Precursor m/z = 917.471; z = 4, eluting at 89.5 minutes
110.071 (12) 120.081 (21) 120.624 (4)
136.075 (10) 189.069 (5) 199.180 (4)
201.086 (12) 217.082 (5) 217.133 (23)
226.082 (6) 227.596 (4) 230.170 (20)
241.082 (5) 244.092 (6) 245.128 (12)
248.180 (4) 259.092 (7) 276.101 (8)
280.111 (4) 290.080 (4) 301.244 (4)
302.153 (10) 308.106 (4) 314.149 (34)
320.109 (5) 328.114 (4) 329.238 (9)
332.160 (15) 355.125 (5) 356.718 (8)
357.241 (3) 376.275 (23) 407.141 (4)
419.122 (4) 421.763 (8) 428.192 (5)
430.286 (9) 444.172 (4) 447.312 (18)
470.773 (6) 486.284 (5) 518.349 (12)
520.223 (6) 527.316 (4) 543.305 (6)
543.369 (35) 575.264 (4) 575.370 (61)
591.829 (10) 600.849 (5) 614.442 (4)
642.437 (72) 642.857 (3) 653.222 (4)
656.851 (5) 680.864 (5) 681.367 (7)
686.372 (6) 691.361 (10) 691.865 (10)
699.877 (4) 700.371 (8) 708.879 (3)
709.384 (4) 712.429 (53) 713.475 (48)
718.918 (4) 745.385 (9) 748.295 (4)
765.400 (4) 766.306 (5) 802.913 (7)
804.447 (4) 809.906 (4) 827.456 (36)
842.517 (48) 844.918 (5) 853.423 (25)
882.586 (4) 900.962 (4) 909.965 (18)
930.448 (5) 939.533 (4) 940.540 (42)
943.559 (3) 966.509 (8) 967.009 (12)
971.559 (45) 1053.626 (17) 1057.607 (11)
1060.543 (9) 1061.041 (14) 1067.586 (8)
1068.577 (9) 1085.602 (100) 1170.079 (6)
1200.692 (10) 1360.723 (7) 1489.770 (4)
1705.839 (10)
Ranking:
#1 (tmt)-VTLVAEENPFSMGMLLSEEC(cam)FILDHGAAK(tmt) 0.99
Modifications: a TMT 6/10/11-plex tag on the N-terminus, carbamidomethylation on C20 and a TMT 6/10/11-plex tag on K29; Calculated monoisotopic mass: 3665.8549 Da; Bonds covered: 24 of 28; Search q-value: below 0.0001; From protein: Scinderin (Scin, Q60604); Position in protein: 263-291; Organism: Mus musculus; Stretches of unproven order: P9-M12, G13-M14
Ion assignments: 1085.602 [b8+] | 642.437 [b4+] | 575.370 [y4+] | 712.429 [y5+] | 713.475 [b5+] | 842.517 [b6+] | 971.559 [b7+] | 940.540 [y7+] | 827.456 [y6+] | 543.369 [b3+] | 314.149 [internal PFS-H2O] | 853.423 [y13++] | 376.275 [y1+] | 217.133 [internal PF-CO] | 120.081 [imm(F)] | 230.170 [whole tag] | 909.965 [y14++] | 447.312 [y2+] | 1053.626 [y8+] | 332.160 [internal PFS] | 1061.041 [y17++ isotope] | 518.349 [y3+] | 245.128 [internal PF] | 967.009 [y15++ isotope] | 201.086 [internal AE] | 110.071 [imm(H)] | 1057.607 [a8+] | 302.153 [internal GML] | 1200.692 [y9+] | 1705.839 [y13+] | 430.286 [b2+] | 745.385 [y11++] | 329.238 [b1+] | 1068.577 [b8-NH3+] | 1060.543 [y17++] | 356.718 [y5++] | 276.101 [internal SMG] | 966.509 [y15++] | 1067.586 [b8-H2O+] | 259.092 [internal EE] | 681.367 [y10++ isotope] | 1360.723 [y10+] | 520.223 [internal PFSMG] | 226.082 [internal EN-H2O] | 244.092 [internal EN] | 470.773 [y7++] | 680.864 [y10++] | 241.082 [internal EE-H2O] | 189.069 [internal MG] | 217.082 [internal SE] | 600.849 [y9++] | 320.109 [internal MGM] | 419.122 [internal EEC(cam)] | 527.316 [y8++] | 280.111 [internal C(cam)F-CO] | 444.172 [internal AEEN] | 407.141 [internal SMGM] | 900.962 [y14-H2O++] | 1489.770 [y11+] | 308.106 [internal C(cam)F] | 301.244 [a1+] | 809.906 [y12++] | 614.442 [a4+] | 290.080 [internal EC(cam)] | 943.559 [a7+]

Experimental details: The sample was prepared from Mus musculus. Experimental condition: strain: C57BL/6N; sex: male and female mixed in TMT set. Proteins were digested with trypsin. The instrument in this experiment was Orbitrap Exploris 240; ions were fragmented by HCD.